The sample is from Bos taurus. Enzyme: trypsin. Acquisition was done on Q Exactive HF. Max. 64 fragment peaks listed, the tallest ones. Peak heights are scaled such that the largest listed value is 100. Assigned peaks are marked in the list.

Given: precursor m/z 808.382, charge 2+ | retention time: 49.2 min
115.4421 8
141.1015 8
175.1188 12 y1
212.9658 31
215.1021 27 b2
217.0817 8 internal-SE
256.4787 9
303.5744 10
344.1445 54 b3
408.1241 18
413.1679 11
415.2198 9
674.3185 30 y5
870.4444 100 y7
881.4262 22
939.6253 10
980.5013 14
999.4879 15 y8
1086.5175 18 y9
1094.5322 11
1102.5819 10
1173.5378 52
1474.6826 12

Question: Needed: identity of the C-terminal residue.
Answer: Arginine (R)

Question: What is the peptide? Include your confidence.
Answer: VDEVSSEPVPESWR
Probability: 99%

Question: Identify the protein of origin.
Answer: long-chain-fatty-acid--CoA ligase (SLC27A2, F1MQP2), residues 198 to 211.

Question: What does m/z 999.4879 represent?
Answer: m/z 999.4879 is labelled y8, which refers to the last 8 residues (EPVPESWR), charge 1+.